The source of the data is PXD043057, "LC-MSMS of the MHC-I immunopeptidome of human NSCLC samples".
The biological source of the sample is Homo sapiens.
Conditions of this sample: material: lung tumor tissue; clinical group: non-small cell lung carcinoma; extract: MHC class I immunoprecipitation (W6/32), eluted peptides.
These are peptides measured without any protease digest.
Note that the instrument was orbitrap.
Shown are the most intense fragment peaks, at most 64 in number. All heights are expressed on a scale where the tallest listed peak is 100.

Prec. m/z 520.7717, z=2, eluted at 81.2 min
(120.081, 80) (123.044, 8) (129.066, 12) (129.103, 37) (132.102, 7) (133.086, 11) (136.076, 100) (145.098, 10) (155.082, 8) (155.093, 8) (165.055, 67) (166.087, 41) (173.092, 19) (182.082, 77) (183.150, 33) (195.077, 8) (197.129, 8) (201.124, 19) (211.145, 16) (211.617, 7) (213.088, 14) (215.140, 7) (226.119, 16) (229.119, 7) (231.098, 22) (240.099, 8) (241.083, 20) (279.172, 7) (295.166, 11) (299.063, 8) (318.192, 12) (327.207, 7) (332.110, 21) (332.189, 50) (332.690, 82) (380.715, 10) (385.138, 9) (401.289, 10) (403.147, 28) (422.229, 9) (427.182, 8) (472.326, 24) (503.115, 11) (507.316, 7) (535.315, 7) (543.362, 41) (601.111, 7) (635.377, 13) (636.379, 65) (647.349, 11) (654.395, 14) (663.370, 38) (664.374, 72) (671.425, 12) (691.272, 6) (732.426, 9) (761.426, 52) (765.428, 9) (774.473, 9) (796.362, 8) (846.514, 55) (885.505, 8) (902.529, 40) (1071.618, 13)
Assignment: [Gln->pyro-Glu]-QEEQAARLL
Confidence: 90%
Modified residues: cyclisation to pyroglutamate on the N-terminus | Formula: C44H73N13O16 | Calculated mass: 1039.5298 Da | Bond coverage: 7 of 8 | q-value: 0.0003 | Protein: Ras and Rab interactor 2 (RIN2, Q8WYP3) | Residues whose order the peaks leave open: Q1-E2
Labelled peaks: 132.102 is y1, 213.088 is a2, 241.083 is b2, 401.289 is y3, 472.326 is y4, 543.362 is y5, 654.395 is y6-NH3, 671.425 is y6, 796.362 is b7